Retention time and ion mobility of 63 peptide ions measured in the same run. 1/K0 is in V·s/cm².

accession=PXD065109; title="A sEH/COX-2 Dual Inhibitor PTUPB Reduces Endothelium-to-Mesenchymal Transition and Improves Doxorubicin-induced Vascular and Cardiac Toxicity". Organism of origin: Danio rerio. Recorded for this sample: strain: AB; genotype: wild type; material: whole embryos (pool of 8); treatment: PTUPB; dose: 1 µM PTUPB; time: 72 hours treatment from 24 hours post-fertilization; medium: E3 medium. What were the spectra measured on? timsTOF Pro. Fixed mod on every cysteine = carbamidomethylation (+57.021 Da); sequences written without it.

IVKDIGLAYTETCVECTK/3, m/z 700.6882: 67.6 min, 1/K0 0.857
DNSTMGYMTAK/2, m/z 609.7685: 27.1 min, 1/K0 0.880
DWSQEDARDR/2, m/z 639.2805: 20.7 min, 1/K0 0.901
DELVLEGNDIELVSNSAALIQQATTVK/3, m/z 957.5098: 67.3 min, 1/K0 1.131
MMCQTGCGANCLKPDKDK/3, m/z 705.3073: 22.9 min, 1/K0 0.869
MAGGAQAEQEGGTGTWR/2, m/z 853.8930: 42.0 min, 1/K0 1.005
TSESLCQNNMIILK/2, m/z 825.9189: 58.3 min, 1/K0 1.034
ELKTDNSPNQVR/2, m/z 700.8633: 19.6 min, 1/K0 0.939
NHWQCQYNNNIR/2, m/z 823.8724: 24.8 min, 1/K0 1.001
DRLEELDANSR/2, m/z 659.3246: 25.3 min, 1/K0 0.919
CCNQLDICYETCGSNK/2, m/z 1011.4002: 44.8 min, 1/K0 1.109
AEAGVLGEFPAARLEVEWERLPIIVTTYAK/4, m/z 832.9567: 68.8 min, 1/K0 0.946
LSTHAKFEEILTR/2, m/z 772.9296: 68.4 min, 1/K0 1.050
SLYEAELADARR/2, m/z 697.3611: 64.4 min, 1/K0 0.993
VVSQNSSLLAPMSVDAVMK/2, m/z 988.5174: 66.5 min, 1/K0 1.145
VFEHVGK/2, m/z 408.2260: 20.4 min, 1/K0 0.749
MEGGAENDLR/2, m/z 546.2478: 21.6 min, 1/K0 0.833
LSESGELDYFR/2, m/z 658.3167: 57.8 min, 1/K0 0.915
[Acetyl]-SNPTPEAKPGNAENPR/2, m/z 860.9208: 21.8 min, 1/K0 0.991
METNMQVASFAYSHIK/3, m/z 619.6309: 67.8 min, 1/K0 0.874
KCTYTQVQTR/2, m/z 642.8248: 19.3 min, 1/K0 0.902
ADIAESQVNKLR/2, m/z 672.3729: 27.1 min, 1/K0 0.986
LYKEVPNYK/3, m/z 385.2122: 24.8 min, 1/K0 0.712
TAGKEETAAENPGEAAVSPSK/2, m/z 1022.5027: 22.8 min, 1/K0 1.117
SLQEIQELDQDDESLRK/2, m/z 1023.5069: 62.5 min, 1/K0 1.187
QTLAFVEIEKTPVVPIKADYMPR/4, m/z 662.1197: 68.4 min, 1/K0 0.941
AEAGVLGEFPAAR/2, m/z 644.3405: 59.1 min, 1/K0 0.926
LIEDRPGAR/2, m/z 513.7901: 20.3 min, 1/K0 0.806
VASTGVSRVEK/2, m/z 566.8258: 18.9 min, 1/K0 0.902
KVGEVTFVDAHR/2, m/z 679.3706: 27.2 min, 1/K0 0.948
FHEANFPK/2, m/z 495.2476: 25.0 min, 1/K0 0.813
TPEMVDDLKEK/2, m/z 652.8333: 27.7 min, 1/K0 0.943
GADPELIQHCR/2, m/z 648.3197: 24.3 min, 1/K0 0.920
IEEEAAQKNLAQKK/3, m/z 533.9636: 20.0 min, 1/K0 0.796
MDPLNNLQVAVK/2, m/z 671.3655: 61.1 min, 1/K0 0.953
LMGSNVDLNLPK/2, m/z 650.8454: 59.0 min, 1/K0 0.906
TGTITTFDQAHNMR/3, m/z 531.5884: 62.6 min, 1/K0 0.779
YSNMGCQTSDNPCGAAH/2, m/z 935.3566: 22.5 min, 1/K0 1.049
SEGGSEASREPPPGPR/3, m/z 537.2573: 19.3 min, 1/K0 0.735
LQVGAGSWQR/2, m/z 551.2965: 53.0 min, 1/K0 0.836
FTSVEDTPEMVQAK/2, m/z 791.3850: 50.0 min, 1/K0 0.991
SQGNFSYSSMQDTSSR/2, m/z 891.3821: 40.8 min, 1/K0 1.031
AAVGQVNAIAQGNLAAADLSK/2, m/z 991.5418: 55.7 min, 1/K0 1.162
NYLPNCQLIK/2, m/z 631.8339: 56.6 min, 1/K0 0.901
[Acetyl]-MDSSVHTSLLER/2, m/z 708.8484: 56.9 min, 1/K0 0.981
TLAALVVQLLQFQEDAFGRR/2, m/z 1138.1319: 69.8 min, 1/K0 1.317
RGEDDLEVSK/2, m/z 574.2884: 20.9 min, 1/K0 0.846
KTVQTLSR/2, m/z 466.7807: 17.8 min, 1/K0 0.782
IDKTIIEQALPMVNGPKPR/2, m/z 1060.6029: 68.2 min, 1/K0 1.226
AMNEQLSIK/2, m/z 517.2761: 30.9 min, 1/K0 0.822
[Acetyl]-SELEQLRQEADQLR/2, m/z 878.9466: 61.7 min, 1/K0 1.088
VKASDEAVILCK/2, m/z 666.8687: 28.6 min, 1/K0 0.937
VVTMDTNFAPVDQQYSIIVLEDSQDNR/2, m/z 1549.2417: 66.2 min, 1/K0 1.355
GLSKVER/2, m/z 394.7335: 16.4 min, 1/K0 0.745
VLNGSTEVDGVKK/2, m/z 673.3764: 23.1 min, 1/K0 0.972
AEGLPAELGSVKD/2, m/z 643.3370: 53.8 min, 1/K0 0.915
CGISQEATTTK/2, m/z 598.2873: 20.3 min, 1/K0 0.890
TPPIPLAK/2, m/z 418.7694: 32.4 min, 1/K0 0.801
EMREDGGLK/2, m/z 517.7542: 18.7 min, 1/K0 0.813
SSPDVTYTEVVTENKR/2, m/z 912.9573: 58.3 min, 1/K0 1.144
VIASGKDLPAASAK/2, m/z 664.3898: 24.5 min, 1/K0 0.972
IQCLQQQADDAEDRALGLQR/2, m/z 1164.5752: 61.9 min, 1/K0 1.202
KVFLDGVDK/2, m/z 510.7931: 28.4 min, 1/K0 0.828